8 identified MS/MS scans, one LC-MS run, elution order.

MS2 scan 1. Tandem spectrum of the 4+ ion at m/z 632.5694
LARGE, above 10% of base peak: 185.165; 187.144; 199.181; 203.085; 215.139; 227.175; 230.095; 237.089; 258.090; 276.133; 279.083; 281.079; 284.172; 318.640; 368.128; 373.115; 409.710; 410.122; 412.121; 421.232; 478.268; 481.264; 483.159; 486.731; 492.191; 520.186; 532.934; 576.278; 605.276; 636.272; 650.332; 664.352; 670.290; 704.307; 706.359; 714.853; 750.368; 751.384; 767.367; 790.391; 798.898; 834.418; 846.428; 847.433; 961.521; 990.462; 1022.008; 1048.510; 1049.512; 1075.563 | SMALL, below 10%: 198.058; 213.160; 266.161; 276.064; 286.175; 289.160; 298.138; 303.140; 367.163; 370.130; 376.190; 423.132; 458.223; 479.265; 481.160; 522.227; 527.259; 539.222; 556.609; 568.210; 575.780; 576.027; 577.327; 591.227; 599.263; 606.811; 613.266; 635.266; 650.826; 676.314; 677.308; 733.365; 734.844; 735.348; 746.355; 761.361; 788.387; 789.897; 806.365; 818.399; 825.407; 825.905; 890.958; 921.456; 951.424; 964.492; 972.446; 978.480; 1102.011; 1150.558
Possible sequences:
1. IIPC[Carbamidomethyl]DFIAPAESHNPISSGVHHK with an M+1 precursor (confidence 0.99)
Assigned peaks:
* 798.898 = y15 2+
* 199.181 = a2
* 520.186 = int(PC[Carbamidomethyl]DF)
* 751.384 = y7
* 961.521 = y9
* 373.115 = int(PC[Carbamidomethyl]D)
* 834.418 = y16 2+
* 767.367 = y21 3+
* 704.307 = int(PC[Carbamidomethyl]DFIA)
* 532.934 = y15 3+
* 227.175 = b2
* 258.090 = int(PC[Carbamidomethyl])
* 636.272 = int(PAESHN)
* 284.172 = y2
* 750.368 = y14 2+
* 230.095 = int(PC[Carbamidomethyl]-CO)
* 790.391 = y15-NH3 2+
* 1075.563 = y10
* 421.232 = y3
* 1022.008 = y19 2+
* 664.352 = y6
* 650.332 = y12 2+
* 714.853 = y13 2+
* 481.264 = y9 2+
* 576.278 = y21 4+ 2nd isotope
* 789.897 = y15-H2O 2+
* 576.027 = y21 4+ isotope
* 1150.558 = y21 2+
* 890.958 = y17 2+
* 964.492 = y18 2+
* 746.355 = b6
* 423.132 = int(C[Carbamidomethyl]DF)
* 266.161 = y2-H2O
* 825.905 = y16-NH3 2+
* 298.138 = int(PAE)
* 575.780 = y21 4+
* 606.811 = y11 2+
* 522.227 = int(PAESH)
* 1102.011 = y20 2+
* 556.609 = y16 3+
* 825.407 = y16-H2O 2+
* 276.064 = int(C[Carbamidomethyl]D)
* 289.160 = y5 2+

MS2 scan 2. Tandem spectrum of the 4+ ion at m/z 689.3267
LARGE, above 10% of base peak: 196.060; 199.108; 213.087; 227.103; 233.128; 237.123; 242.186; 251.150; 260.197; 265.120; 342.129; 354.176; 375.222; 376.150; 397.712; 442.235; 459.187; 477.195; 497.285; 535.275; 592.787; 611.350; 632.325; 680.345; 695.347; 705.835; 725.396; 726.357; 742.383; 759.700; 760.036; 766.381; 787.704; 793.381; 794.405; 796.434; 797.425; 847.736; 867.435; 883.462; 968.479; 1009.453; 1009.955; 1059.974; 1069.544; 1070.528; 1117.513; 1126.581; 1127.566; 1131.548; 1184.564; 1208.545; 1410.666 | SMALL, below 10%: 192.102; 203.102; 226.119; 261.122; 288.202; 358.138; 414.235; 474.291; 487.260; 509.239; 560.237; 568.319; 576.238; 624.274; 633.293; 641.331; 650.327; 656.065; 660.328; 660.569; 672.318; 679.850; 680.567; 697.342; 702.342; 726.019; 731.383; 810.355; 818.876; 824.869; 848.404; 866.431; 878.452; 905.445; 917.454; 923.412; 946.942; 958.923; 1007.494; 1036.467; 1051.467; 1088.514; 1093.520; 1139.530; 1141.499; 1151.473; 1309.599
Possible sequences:
1. DPYTTAGRPGTPEPEDWSANHVDLK with an M+1 precursor (confidence 0.99)
Assigned peaks:
* 260.197 = y2
* 213.087 = b2
* 705.835 = y12 2+
* 883.462 = y8
* 760.036 = y21 3+ isotope
* 376.150 = b3
* 227.103 = int(PE)
* 796.434 = y7
* 867.435 = y8-NH3 isotope
* 342.129 = int(PED)
* 793.381 = y22 3+
* 759.700 = y21 3+
* 477.195 = b4
* 1410.666 = y12
* 233.128 = int(PY-CO)
* 1184.564 = y10
* 535.275 = y9 2+
* 237.123 = int(YT-CO)
* 725.396 = y6
* 459.187 = b4-H2O
* 726.357 = y20 3+ isotope
* 375.222 = y3
* 1069.544 = y9
* 199.108 = int(TP)
* 265.120 = int(YT)
* 442.235 = y8 2+
* 242.186 = y2-H2O
* 611.350 = y5
* 592.787 = y10 2+
* 847.736 = y23 3+
* 1117.513 = b11
* 358.138 = b3-H2O
* 726.019 = y20 3+
* 261.122 = int(PY)
* 1088.514 = y20 2+
* 672.318 = b13 2+
* 818.876 = y14 2+
* 560.237 = b5-H2O
* 474.291 = y4
* 866.431 = y8-NH3
* 203.102 = int(TT)
* 702.342 = y19 3+

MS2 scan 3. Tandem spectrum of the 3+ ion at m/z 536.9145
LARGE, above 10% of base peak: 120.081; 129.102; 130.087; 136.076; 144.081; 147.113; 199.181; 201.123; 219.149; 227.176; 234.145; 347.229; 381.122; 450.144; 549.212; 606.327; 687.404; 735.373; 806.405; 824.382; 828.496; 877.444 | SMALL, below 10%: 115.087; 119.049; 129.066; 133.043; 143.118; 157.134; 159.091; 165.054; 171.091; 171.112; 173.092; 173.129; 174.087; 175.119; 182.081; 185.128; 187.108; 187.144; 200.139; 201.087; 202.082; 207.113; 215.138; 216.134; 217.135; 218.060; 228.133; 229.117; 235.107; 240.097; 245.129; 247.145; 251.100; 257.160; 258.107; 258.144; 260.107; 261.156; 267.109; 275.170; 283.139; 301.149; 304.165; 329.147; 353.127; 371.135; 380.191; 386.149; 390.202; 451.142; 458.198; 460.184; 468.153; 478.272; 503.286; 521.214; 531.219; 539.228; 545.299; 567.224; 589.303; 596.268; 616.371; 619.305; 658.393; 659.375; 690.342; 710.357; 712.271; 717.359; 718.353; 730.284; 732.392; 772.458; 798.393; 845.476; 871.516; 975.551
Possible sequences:
1. C[Carbamidomethyl]GYSVYAAEQMISK with an M+2 precursor (confidence 0.99)
Assigned peaks:
* 136.076 = Y immonium
* 234.145 = y2
* 129.102 = y1-H2O
* 806.405 = y7
* 147.113 = y1
* 381.122 = b3
* 735.373 = y6
* 450.144 = b4-H2O
* 549.212 = b5-H2O
* 877.444 = y8
* 606.327 = y5
* 347.229 = y3
* 130.087 = y1-NH3
* 329.147 = int(AEQ)
* 218.060 = b2
* 478.272 = y4
* 567.224 = b5
* 589.303 = y5-NH3
* 468.153 = b4
* 460.184 = int(AEQM)
* 133.043 = a1
* 730.284 = b6
* 216.134 = y2-H2O
* 539.228 = a5
* 353.127 = a3
* 712.271 = b6-H2O
* 717.359 = y6-H2O

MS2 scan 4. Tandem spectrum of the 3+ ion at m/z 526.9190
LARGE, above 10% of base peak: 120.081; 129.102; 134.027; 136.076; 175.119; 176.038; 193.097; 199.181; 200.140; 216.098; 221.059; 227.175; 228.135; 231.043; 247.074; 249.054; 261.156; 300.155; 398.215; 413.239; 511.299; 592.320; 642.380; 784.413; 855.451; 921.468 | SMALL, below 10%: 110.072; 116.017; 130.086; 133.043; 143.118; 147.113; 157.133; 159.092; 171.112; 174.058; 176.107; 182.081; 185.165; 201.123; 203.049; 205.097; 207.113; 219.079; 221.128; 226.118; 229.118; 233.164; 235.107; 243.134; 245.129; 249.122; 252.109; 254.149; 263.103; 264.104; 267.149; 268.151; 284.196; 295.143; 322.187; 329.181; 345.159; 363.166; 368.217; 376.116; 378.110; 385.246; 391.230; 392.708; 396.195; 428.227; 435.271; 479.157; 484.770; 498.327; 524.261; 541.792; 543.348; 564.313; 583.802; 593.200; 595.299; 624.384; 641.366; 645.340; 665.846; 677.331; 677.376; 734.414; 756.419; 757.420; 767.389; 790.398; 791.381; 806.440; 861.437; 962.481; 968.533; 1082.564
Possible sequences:
1. C[Carbamidomethyl]SFTNIAC[Carbamidomethyl]LLHNK with an M+1 precursor (confidence 0.85)
Assigned peaks:
* 120.081 = F immonium
* 855.451 = y7
* 784.413 = y6
* 398.215 = y3
* 261.156 = y2
* 511.299 = y4
* 592.320 = y10 2+
* 129.102 = y1-H2O
* 541.792 = y9 2+
* 147.113 = y1
* 363.166 = int(FTN)
* 624.384 = y5
* 110.072 = H immonium
* 428.227 = y7 2+
* 133.043 = a1
* 345.159 = int(IAC[Carbamidomethyl])
* 968.533 = y8
* 484.770 = y8 2+
* 130.086 = y1-NH3
* 1082.564 = y9
* 665.846 = y11 2+
* 583.802 = y10-NH3 2+
* 329.181 = int(TNI)
* 392.708 = y6 2+
* 593.200 = b5-NH3
* 767.389 = y6-NH3
* 524.261 = int(C[Carbamidomethyl]LLH)

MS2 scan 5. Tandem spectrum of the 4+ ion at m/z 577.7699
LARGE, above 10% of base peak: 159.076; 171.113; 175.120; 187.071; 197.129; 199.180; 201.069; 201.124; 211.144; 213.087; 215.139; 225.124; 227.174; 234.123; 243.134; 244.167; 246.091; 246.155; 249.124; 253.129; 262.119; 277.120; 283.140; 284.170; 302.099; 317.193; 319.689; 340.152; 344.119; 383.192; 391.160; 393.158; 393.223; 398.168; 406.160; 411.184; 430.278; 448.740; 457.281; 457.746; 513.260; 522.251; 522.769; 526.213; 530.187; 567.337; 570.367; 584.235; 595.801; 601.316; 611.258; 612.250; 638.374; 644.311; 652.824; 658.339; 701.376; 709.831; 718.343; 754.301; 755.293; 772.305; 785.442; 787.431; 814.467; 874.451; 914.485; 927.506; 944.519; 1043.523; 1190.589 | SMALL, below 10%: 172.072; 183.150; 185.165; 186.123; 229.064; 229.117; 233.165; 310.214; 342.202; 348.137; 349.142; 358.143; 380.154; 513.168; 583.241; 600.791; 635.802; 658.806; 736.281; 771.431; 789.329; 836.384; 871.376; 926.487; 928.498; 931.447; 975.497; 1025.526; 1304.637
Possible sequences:
1. EIDADGNGVMNFEEFAHLAAR with an M+2 precursor (confidence 0.99)
Assigned peaks:
* 718.343 = y12 2+
* 567.337 = y5
* 652.824 = y11 2+
* 215.139 = a2
* 914.485 = y8
* 785.442 = y7
* 638.374 = y6
* 595.801 = y10 2+
* 340.152 = b3-H2O
* 430.278 = y4
* 246.091 = int(MN)
* 1043.523 = y9
* 754.301 = b8-H2O
* 317.193 = y3
* 225.124 = b2-H2O
* 772.305 = b8
* 234.123 = int(NF-CO)
* 1190.589 = y10
* 187.071 = int(DA)
* 513.260 = y9-H2O 2+
* 709.831 = y12-NH3 2+
* 302.099 = int(DAD)
* 644.311 = y11-NH3 2+
* 159.076 = int(DA-CO)
* 755.293 = b8-NH3
* 246.155 = y2
* 411.184 = b4-H2O
* 457.746 = y8 2+
* 175.120 = y1
* 393.223 = y7 2+
* 262.119 = int(NF)
* 277.120 = int(FE)
* 249.124 = int(FE-CO)
* 393.158 = int(MNF)
* 243.134 = b2
* 448.740 = y8-H2O 2+
* 526.213 = b5-H2O
* 201.124 = int(ID-CO)
* 406.160 = int(FEE)
* 284.170 = y5 2+
* 344.119 = int(DGNG)
* 319.689 = y6 2+
* 391.160 = int(NFE)
* 583.241 = b6-H2O
* 172.072 = int(GN)
* 1304.637 = y11
* 229.117 = int(ID)
* 1025.526 = y9-H2O
* 871.376 = b9

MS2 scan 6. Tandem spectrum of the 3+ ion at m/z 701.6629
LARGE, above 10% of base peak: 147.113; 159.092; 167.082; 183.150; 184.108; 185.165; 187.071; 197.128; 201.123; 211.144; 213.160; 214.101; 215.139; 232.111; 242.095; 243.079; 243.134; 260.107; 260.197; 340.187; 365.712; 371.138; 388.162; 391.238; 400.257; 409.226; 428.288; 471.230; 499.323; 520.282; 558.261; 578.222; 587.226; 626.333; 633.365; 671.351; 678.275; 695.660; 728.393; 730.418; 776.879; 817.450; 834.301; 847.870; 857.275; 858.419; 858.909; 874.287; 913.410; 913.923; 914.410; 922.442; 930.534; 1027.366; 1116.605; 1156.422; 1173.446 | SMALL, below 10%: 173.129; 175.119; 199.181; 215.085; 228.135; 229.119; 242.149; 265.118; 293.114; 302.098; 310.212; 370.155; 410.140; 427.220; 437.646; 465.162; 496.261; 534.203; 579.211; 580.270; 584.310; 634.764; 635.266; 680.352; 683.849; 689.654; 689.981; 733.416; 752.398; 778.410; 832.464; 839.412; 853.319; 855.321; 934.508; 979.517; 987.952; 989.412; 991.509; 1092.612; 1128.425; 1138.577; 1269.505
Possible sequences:
1. QMQYGEDLGELSPIEMLK with a sodium ion in place of a proton (+21.982 Da) (unlocalised) (confidence 0.90)
Assigned peaks:
* 730.418 = y6
* 695.660 = prec-H2O 3+
* 817.450 = y7
* 365.712 = y6 2+
* 371.138 = b3-NH3
* 147.113 = y1
* 776.879 = y14 2+
* 858.419 = y15 2+
* 1156.422 = b10-NH3
* 913.923 = y16-NH3 2+
* 922.442 = y16 2+
* 930.534 = y8
* 340.187 = int(PIE)
* 260.197 = y2
* 187.071 = int(GE)
* 232.111 = a2
* 520.282 = y4
* 391.238 = y3
* 260.107 = b2
* 183.150 = int(PI-CO)
* 201.123 = int(LS)
* 1116.605 = y10
* 471.230 = int(PIEM)
* 242.095 = b2-H2O
* 1173.446 = b10
* 243.079 = b2-NH3
* 857.275 = b7-NH3
* 243.134 = int(EL)
* 211.144 = int(PI)
* 409.226 = y7 2+
* 215.139 = int(EL-CO)
* 633.365 = y5
* 388.162 = b3
* 173.129 = int(LS-CO)
* 370.155 = b3-H2O
* 584.310 = int(PIEML)
* 534.203 = b4-NH3
* 427.220 = int(ELSP)
* 1269.505 = b11-NH3
* 683.849 = y12 2+

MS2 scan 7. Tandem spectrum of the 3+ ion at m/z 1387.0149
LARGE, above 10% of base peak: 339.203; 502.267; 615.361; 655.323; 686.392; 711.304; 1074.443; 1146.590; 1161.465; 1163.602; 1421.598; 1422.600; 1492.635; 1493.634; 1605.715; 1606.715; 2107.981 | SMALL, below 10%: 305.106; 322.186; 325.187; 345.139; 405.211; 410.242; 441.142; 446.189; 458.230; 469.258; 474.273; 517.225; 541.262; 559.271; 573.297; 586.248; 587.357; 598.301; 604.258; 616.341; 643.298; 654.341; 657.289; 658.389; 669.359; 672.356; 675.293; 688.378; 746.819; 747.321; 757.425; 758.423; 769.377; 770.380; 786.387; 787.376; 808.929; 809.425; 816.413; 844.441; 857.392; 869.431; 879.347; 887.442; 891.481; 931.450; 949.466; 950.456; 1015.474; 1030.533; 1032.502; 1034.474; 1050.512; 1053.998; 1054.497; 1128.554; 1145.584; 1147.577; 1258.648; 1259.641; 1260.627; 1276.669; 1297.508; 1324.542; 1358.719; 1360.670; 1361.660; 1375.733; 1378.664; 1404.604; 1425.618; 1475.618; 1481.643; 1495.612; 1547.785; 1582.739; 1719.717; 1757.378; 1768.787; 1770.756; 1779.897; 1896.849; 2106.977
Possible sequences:
1. LTDTGAINYTIIVSATASDAAPLQYLAPYSGC[Carbamidomethyl]AMGEFFR with an M+3 precursor (confidence 0.99)
Assigned peaks:
* 1422.600 = y12 isotope
* 1421.598 = y12
* 1493.634 = y13 isotope
* 1492.635 = y13
* 339.203 = int(PLQ)
* 2107.981 = y18 isotope
* 711.304 = y12 2+
* 502.267 = int(PLQY)
* 1606.715 = y14 isotope
* 655.323 = y5
* 1605.715 = y14
* 1163.602 = b11
* 1074.443 = y9
* 1146.590 = b11-NH3
* 1161.465 = y10
* 2106.977 = y18
* 469.258 = y3
* 559.271 = b6
* 1145.584 = b11-H2O
* 1768.787 = y15
* 672.356 = b7
* 1032.502 = b10-H2O
* 1050.512 = b10
* 949.466 = b9
* 1276.669 = b12
* 747.321 = y13 2+ isotope
* 786.387 = b8
* 1054.497 = y18 2+ isotope
* 857.392 = y7
* 1375.733 = b13
* 541.262 = b6-H2O
* 746.819 = y13 2+
* 322.186 = y2
* 654.341 = b7-H2O
* 1259.641 = b12-NH3
* 405.211 = int(LQY)
* 1258.648 = b12-H2O
* 1324.542 = y11
* 1053.998 = y18 2+
* 1475.618 = y13-NH3
* 345.139 = int(DTGA)
* 1358.719 = b13-NH3
* 1896.849 = y16
* 410.242 = int(APLQ)
* 770.380 = b8-NH3 isotope
* 598.301 = y4
* 931.450 = b9-H2O
* 769.377 = b8-NH3

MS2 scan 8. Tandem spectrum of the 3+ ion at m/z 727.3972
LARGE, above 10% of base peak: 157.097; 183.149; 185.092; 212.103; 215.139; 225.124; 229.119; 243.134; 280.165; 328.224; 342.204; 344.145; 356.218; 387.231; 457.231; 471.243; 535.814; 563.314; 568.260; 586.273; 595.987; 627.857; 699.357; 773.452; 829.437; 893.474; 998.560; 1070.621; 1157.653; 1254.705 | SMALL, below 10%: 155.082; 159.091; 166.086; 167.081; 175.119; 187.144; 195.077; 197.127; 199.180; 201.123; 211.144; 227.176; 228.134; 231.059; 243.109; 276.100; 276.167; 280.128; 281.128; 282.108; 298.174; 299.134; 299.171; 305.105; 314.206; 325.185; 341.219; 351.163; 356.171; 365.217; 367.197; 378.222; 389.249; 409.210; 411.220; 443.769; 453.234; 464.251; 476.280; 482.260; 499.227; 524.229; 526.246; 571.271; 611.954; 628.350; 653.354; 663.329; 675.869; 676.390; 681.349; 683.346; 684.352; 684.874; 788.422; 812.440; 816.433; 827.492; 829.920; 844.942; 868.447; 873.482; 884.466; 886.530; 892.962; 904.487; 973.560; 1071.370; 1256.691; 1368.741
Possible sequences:
1. [Formyl]-TLLDDLLNPSPSLPLSSITR (confidence 0.85)
Assigned peaks:
* 773.452 = y7
* 1070.621 = y10
* 1254.705 = y12
* 344.145 = int(LDD)
* 356.218 = b3
* 243.134 = b2
* 535.814 = y10 2+
* 586.273 = b5
* 387.231 = y7 2+
* 183.149 = int(LP-CO)
* 212.103 = int(NP)
* 699.357 = b6
* 185.092 = int(PS)
* 563.314 = y5
* 627.857 = y12 2+
* 215.139 = a2
* 342.204 = int(LLD)
* 328.224 = a3
* 225.124 = b2-H2O
* 457.231 = int(LLDD)
* 229.119 = int(LD)
* 280.165 = int(PSL-H2O)
* 1157.653 = y11
* 568.260 = b5-H2O
* 157.097 = int(PS-CO)
* 471.243 = b4
* 228.134 = int(LN)
* 973.560 = y9
* 1368.741 = y13
* 676.390 = y6
* 476.280 = y4
* 886.530 = y8
* 201.123 = int(SL)
* 299.134 = int(NPS)
* 199.180 = int(LL-CO)
* 167.081 = int(PS-H2O)
* 298.174 = int(PSL)
* 211.144 = int(LP)
* 684.874 = y13 2+
* 681.349 = b6-H2O
* 812.440 = b7
* 443.769 = y8 2+
* 227.176 = int(LL)
* 341.219 = int(LLN)
* 325.185 = int(LNP)
* 482.260 = int(PSPSL)
* 453.234 = b4-H2O
* 276.167 = y2
* 175.119 = y1
* 675.869 = y13-H2O 2+
* 904.487 = y17-NH3 2+
* 231.059 = int(DD)
* 378.222 = y7-H2O 2+
* 389.249 = y3

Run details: The sample under study is from Psylliodes chrysocephalus. The study asks whether the microRNA pathway regulates obligatory summer dormancy (aestivation) in the cabbage stem flea beetle. Female adults fed dsRNA against Dicer-1 and Drosha, or control dsRNA against GFP, were sampled before aestivation (5 days) and during aestivation (15 days), with controls also at 30 days. Whole-body proteomes were compared by label-free quantification. Enzyme: trypsin. Fragmentation was carried out by HCD, with Q Exactive as the instrument.